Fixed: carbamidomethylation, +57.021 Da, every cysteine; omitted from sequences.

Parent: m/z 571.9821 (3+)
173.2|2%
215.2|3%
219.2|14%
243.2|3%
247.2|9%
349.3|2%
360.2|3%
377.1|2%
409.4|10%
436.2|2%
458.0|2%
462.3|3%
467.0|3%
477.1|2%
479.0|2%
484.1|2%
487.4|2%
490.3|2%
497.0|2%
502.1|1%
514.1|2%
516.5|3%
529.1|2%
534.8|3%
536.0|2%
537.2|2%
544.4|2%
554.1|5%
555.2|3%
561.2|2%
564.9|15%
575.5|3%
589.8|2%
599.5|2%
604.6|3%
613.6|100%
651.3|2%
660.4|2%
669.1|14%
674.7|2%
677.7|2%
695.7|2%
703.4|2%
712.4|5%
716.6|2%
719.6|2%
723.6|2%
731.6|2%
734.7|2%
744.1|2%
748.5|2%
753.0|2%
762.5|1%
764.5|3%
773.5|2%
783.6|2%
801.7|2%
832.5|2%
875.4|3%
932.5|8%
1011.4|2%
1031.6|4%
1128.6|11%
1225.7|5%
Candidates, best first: {"FVLEPPVGYHLISSR": "99%"}
Modified residues: none; Calculated mass: 1712.9250 Da; Share of listed intensity explained: 70%; Backbone bonds with an ion: 10 of 14; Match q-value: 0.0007; Protein: Myozenin-3 (MYOZ3, A0A6J0UYA4); Taxon: Pogona vitticeps; Precursor neutral mass: 1712.924 Da
Fragment annotation:
a2 219.2
b2 247.2
b3 360.2
y11^3 409.4
y4 462.3
y8^2 467.0
y9^2 516.5
y10^2 564.9
y5 575.5
y11^2 613.6
y12-H2O^2 669.1
y6 712.4
y13^2 734.7
b7-H2O 764.5
y7 875.4
y8 932.5
y9 1031.6
y10 1128.6
y11 1225.7

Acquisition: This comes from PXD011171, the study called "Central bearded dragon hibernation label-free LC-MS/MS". The biological material was derived from Pogona vitticeps. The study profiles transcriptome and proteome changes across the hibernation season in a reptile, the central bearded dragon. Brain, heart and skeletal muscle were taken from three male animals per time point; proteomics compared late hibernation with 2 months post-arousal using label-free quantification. Protein cleavage by trypsin. Note that the instrument was Orbitrap Fusion Lumos. Fragments were measured at unit resolution, so match them within 0.5 m/z.